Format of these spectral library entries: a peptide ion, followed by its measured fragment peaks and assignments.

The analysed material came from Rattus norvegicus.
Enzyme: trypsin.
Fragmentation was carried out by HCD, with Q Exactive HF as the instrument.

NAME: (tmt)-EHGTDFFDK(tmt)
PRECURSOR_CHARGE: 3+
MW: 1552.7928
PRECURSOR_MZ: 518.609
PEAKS
• 101.0715[13]
• 110.0717[62] (H immonium)
• 116.0166[10]
• 120.0811[74] (F immonium)
• 133.0433[26]
• 136.0758[13]
• 172.0719[14]
• 173.1499[8]
• 175.1192[15]
• 176.1598[8]
• 230.1704[98] (intact tag)
• 234.6423[15]
• 248.1811[25]
• 248.6396[20] (b2^2)
• 257.1712[9]
• 277.1505[13] (b3^2)
• 299.0621[15]
• 304.6714[12]
• 318.6687[10] (b4-H2O^2)
• 327.6746[10] (b4^2)
• 331.2188[14] (a1)
• 332.1021[8]
• 354.7158[41]
• 359.2119[17] (b1)
• 376.1899[22]
• 376.2760[100] (y1)
• 376.6841[8]
• 385.1876[89] (b5^2)
• 411.2585[16]
• 412.2834[9]
• 418.2507[16]
• 419.7711[8]
• 440.8056[54]
• 444.3033[11]
• 444.7248[14]
• 461.8141[8]
• 475.2877[49]
• 486.3375[34]
• 491.3040[63] (y2)
• 496.2725[15] (b2)
• 498.3210[22]
• 510.8072[34]
• 513.3456[8]
• 520.2888[10]
• 539.3174[35]
• 547.8300[26]
• 559.3297[19]
• 571.3680[26]
• 584.3528[12]
• 598.8495[10]
• 603.3459[22]
• 612.3726[11]
• 638.3714[43] (y3)
• 655.3294[8]
• 662.8994[17]
• 674.3569[28]
• 689.9088[9]
• 690.4091[12]
• 698.4174[37]
• 698.9187[94]
• 708.4250[18]
• 769.3676[23] (b5)
• 785.4417[8] (y4)
• 1239.6963[8]
//
Assignment confidence: strong

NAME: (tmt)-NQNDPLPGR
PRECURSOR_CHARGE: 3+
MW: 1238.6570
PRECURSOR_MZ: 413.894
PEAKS
• 101.0713[15] (Q immonium)
• 107.9670[15]
• 110.0718[94]
• 112.0873[9] (R-NH3 immonium)
• 116.0710[9]
• 120.0811[20]
• 136.0761[55]
• 145.0611[16]
• 156.0767[9]
• 158.0923[11] (y1-NH3)
• 165.1018[20] (y3^2)
• 171.0765[13]
• 172.1080[11]
• 175.1189[62] (y1)
• 183.1496[20]
• 190.0541[8]
• 199.0712[9]
• 216.0989[12]
• 217.9436[8]
• 217.9746[33]
• 218.0072[9]
• 218.0369[8]
• 218.5221[11]
• 218.5430[21]
• 218.5637[20]
• 230.1709[80] (intact tag)
• 246.1276[32]
• 248.1810[86]
• 270.1679[8] (y5^2)
• 273.2133[11]
• 301.1430[20]
• 301.2082[75]
• 301.2438[11]
• 302.6339[8]
• 302.6701[10]
• 312.1678[22] (y3-NH3)
• 322.1949[7]
• 329.1945[100] (y3)
• 329.2397[15]
• 343.2544[40]
• 344.2143[52] (b1)
• 344.9772[37]
• 361.2376[9]
• 367.2277[12]
• 376.2761[68]
• 381.7261[11]
• 386.2970[33]
• 417.2260[9]
• 418.7286[9]
• 427.2413[14]
• 442.2787[12] (y4)
• 447.3126[29]
• 468.6161[8]
• 472.2733[37] (b2)
• 487.3111[10]
• 505.3178[13]
• 538.8353[10]
• 539.3318[75] (y5)
• 586.3143[15] (b3)
• 616.3761[8]
• 642.3766[8]
• 655.3466[8]
• 684.3141[14] (b4-NH3)
• 701.3410[46] (b4)
//
Assignment confidence: very strong

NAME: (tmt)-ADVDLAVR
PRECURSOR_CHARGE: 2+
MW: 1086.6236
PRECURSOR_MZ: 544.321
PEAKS
• 102.0553[5]
• 110.0717[25]
• 112.0874[9] (R-NH3 immonium)
• 116.0711[9]
• 120.0807[4]
• 158.0927[14] (y1-NH3)
• 175.1193[100] (y1)
• 175.1556[4]
• 216.9331[7]
• 216.9687[7]
• 229.1657[4]
• 230.1707[66] (intact tag)
• 248.1817[8]
• 257.1607[5] (y2-NH3)
• 269.1246[10]
• 287.1362[7]
• 288.2023[6]
• 298.1188[4]
• 301.2069[4] (b1)
• 301.2433[20]
• 329.2393[29]
• 376.2767[14]
• 377.2384[4]
• 416.2339[13] (b2)
• 430.2453[5]
• 448.2715[8]
• 458.3102[40] (y4)
• 476.3077[14]
• 515.3016[5] (b3)
• 523.9696[11]
• 524.3024[6]
• 533.3292[19]
• 535.3090[6] (p-H2O^2)
• 536.3085[16]
• 540.2781[5]
• 557.3071[7]
• 597.2999[4]
• 614.3298[13]
• 630.3310[44] (b4)
• 650.3517[14]
• 672.4034[11] (y6)
• 673.3932[4]
• 687.4064[31]
• 743.4162[14] (b5)
• 744.3957[6]
• 745.3861[5]
• 747.4021[6]
• 749.4156[6]
• 758.4823[12]
• 761.3952[44]
• 786.4722[25]
• 787.4302[5] (y7)
• 814.4548[22] (b6)
• 858.4673[6]
• 860.4666[16]
• 887.5125[5]
• 913.5046[8] (b7)
• 914.4879[5]
• 915.5106[26]
• 929.5148[7]
• 930.5104[12]
• 931.5038[35]
• 932.5049[50]
• 935.5048[21]
//
Assignment confidence: very strong

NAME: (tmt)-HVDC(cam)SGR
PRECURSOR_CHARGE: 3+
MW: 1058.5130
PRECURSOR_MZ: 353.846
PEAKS
• 110.0718[8] (H immonium)
• 112.0875[2] (R-NH3 immonium)
• 115.0875[1]
• 116.0709[2]
• 133.0433[2] (C(cam) immonium)
• 136.0755[1]
• 158.0923[3] (y1-NH3)
• 164.9205[1]
• 170.1207[3]
• 175.1197[10] (y1)
• 175.1564[1]
• 184.1181[2] (b1^2)
• 217.7146[11]
• 221.0958[1]
• 230.1708[7] (intact tag)
• 232.1413[2] (y2)
• 246.1576[2]
• 248.1825[2]
• 266.9996[5]
• 268.9786[9]
• 284.9828[2]
• 285.0098[100]
• 288.2037[1]
• 291.1663[2] (b3^2)
• 300.7065[2]
• 303.0202[9]
• 304.3046[2]
• 312.1779[1]
• 319.1744[3] (y3)
• 321.2019[9]
• 327.6848[1]
• 339.0404[3]
• 339.2356[2] (a1)
• 340.0484[1]
• 361.1876[1]
• 367.2301[11] (b1)
• 373.0812[9]
• 376.2746[3]
• 390.1956[1]
• 407.2324[2]
• 408.2309[2]
• 409.2330[2]
• 463.3112[2]
• 479.2040[3] (y4)
• 498.2422[1]
• 548.3198[1]
• 594.2302[4] (y5)
//
Assignment confidence: very strong